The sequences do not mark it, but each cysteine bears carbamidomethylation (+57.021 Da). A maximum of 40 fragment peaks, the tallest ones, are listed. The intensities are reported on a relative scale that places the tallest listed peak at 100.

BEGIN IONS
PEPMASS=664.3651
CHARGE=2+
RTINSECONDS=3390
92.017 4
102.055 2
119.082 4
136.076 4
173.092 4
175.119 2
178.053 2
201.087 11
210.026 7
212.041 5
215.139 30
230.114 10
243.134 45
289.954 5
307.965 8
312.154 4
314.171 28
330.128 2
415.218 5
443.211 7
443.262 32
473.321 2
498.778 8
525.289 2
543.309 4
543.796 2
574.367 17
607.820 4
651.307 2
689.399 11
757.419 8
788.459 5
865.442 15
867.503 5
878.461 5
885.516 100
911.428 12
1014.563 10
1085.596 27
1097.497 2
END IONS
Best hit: LEAEPVDTGLRK
Certainty: 99%
Modifications: none; Intensity explained: 78%; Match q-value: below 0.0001; Protein: Insulin-cleaving metalloproteinase outer membrane protein (icmP, Q9HW32); Taxon: Pseudomonas aeruginosa; Order not fixed by the main ion series: G9-K12
Identified fragments: 473.32 [y4] | 574.37 [y5] | 689.40 [y6] | 788.46 [y7] | 885.52 [y8] | 443.26 [y8²⁺] | 1014.56 [y9] | 1085.60 [y10] | 543.31 [y10²⁺] | 607.82 [y11²⁺] | 243.13 [b2] | 314.17 [b3] | 443.21 [b4] | 867.50 [y8-H2O] | 498.78 [y9-H2O²⁺] | 215.14 [a2] | 415.22 [a4] | 173.09 [internal EA-CO] | 201.09 [internal EA] | 312.15 [internal PVD] | 330.13 [internal EAE] | 102.06 [imm(E)]

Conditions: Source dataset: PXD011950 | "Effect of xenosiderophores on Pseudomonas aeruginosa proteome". Sampled organism(s): Pseudomonas aeruginosa PAO1. The study asks how Pseudomonas aeruginosa changes its proteome when it senses siderophores made by other microbes (xenosiderophores). PAO1 was grown under iron starvation with or without different xenosiderophores, and cell lysates were analysed by shotgun proteomics in biological triplicates. The sample: strain: PAO1; material: cell lysate; medium: iron-starvation medium. Protein digestion was performed with trypsin. MS instrument: Q Exactive.